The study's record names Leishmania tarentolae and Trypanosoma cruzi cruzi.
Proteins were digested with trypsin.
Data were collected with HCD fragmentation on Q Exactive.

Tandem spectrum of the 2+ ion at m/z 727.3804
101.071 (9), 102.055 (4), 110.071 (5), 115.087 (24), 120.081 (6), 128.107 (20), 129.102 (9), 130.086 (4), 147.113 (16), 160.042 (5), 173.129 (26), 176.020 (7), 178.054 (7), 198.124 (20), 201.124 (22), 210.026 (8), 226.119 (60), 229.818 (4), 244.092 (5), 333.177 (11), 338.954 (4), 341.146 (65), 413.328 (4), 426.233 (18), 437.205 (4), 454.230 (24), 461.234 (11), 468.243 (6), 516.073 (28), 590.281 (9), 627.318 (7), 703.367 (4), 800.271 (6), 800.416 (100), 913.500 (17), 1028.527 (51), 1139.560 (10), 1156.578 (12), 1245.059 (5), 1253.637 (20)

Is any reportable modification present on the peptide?
Negative.

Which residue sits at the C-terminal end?
Lysine (K)

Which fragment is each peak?
imm Q (101.071), imm E (102.055), y1-H2O (129.102), y1-NH3 (130.086), y1 (147.113), a2 (173.129), PQ-CO internal (198.124), b2 (201.124), PQ internal (226.119), QD internal (244.092), y3 (333.177), PQD internal (341.146), b4 (426.233), PQDL internal (454.230), y4 (461.234), PLEQ internal (468.243), y5 (590.281), y11^2+ (627.318), y6 (703.367), y7 (800.416), y8 (913.500), y9 (1028.527), y10-NH3 (1139.560), y10 (1156.578), y11 (1253.637)

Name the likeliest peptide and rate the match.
{"VTPQDLPLEQGEK": "firm, 99%"}

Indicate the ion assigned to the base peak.
The signal at m/z 800.416 corresponds to y7, namely the last 7 residues (PLEQGEK), charge 1+.

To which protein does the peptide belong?
Small ribosomal subunit protein mS29 (LtaPh_1200400, A0A640KGW8, Leishmania tarentolae), residues 228 to 240.

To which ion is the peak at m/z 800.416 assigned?
Peak m/z 800.416 -> y7: the last 7 residues (PLEQGEK), charge 1+.